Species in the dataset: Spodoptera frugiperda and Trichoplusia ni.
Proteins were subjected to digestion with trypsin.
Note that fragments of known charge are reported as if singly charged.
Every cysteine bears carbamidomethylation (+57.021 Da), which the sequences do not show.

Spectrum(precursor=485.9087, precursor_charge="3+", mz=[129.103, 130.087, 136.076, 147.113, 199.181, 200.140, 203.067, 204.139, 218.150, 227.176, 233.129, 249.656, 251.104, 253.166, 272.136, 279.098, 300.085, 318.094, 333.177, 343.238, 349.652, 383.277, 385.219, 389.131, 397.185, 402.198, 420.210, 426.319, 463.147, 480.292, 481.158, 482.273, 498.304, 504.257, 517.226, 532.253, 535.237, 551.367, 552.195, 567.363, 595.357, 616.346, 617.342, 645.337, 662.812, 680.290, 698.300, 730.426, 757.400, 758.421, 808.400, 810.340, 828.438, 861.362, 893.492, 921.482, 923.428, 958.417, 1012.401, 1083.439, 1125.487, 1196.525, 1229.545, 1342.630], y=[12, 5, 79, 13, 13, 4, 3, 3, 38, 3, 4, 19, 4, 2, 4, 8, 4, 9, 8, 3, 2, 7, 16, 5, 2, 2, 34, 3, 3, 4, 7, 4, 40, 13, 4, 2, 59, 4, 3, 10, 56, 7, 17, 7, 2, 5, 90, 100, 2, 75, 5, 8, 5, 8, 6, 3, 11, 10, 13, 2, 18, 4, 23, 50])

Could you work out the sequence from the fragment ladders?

The precursor appears at m/z 485.9087 with charge 3+; its neutral mass is 1454.704 Da.

Here is the y series, read from the C-terminus and starting from water plus a proton (19.018):
y1 147.113: +128.095 = K
y2 218.150: +71.037 = A
y3 333.177: +115.027 = D
y4 420.210: +87.033 = S
y5 535.237: +115.027 = D
y6 698.300: +163.063 = Y
y7 861.362: +163.062 = Y
y8 958.417: +97.055 = P
y10 1229.545: +271.128 = possibly D + R (order not shown)
y11 1342.630: +113.085 = L/I
Remaining mass between the last y ion and MH+: 113.08 = L/I

Reading the b ions from the N-terminus, with a proton (1.007) as the start:
b2 227.176: +226.169 = a mass that would fit L/I + L/I
b3 383.277: +156.101 = R
b4 498.304: +115.027 = D
b5 595.357: +97.053 = P
b6 758.421: +163.064 = Y
b7 921.482: +163.061 = Y

We match the spectrum to IIRDPYYDSDAK, calculated mass 1454.704 Da. Caveat: nothing in these steps tells L from I.

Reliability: very strong
Ions assigned: y1-H2O = 129.10, y1-NH3 = 130.09, immonium Y = 136.08, y1 = 147.11, a2 = 199.18, y2-H2O = 200.14, int. DS = 203.07, y2 = 218.15, b2 = 227.18, b4^2+ = 249.66, int. YD-CO = 251.10, int. RD = 272.14, int. YD = 279.10, int. DSD-H2O = 300.09, int. DSD = 318.09, y3 = 333.18, y6^2+ = 349.65, b3 = 383.28, int. IRD = 385.22, int. DSDA = 389.13, y4-H2O = 402.20, y4 = 420.21, b4-H2O = 480.29, int. YDSD = 481.16, int. IRDP = 482.27, b4 = 498.30, y5-H2O = 517.23, int. RDPY = 532.25, y5 = 535.24, a5 = 567.36, b5 = 595.36, y11-H2O^2+ = 662.81, y6-H2O = 680.29, y6 = 698.30, a6 = 730.43, b6 = 758.42, y7 = 861.36, a7 = 893.49, b7 = 921.48, y8 = 958.42, y10 = 1229.55, y11 = 1342.63